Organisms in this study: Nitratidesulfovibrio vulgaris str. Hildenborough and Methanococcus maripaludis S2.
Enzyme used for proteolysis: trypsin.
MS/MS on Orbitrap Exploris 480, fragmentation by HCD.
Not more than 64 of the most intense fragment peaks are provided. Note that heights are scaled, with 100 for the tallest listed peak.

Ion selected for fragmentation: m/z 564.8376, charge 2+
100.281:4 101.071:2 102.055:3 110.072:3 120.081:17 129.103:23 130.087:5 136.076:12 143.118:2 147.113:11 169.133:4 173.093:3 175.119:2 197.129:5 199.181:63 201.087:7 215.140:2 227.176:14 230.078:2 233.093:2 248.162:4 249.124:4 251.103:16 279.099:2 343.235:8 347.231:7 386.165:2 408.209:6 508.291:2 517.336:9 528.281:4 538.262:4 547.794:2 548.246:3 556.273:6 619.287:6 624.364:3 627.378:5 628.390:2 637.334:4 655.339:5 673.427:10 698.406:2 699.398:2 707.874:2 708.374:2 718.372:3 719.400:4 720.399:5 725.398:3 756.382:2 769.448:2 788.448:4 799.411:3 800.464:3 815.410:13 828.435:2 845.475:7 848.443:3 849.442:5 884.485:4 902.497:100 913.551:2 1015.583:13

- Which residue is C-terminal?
  Lysine (K).

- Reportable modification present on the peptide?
  No reportable modification.

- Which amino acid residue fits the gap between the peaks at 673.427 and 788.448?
  Measured gap 115.021 versus residue mass 115.027: a match to aspartate (D).

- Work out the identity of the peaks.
  147.11 -> y(1), 248.16 -> y(2), 347.23 -> y(3), 517.34 -> y(5), 673.43 -> y(7), 788.45 -> y(8), 845.48 -> y(9), 902.50 -> y(10), 1015.58 -> y(11), 508.29 -> y(11)++, 227.18 -> b(2), 129.10 -> y(1)-H2O, 130.09 -> y(1)-NH3, 884.49 -> y(10)-H2O, 199.18 -> a(2), 230.08 -> int. GGD

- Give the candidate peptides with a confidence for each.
  1. IIGGDGVGIVTK 0.99

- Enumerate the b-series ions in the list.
  b2.

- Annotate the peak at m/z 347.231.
  Assignment for m/z 347.231: y(3), i.e. the last 3 residues (VTK), charge 1+.

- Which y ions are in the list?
  y1, y2, y3, y5, y7, y8, y9, y10 and y11.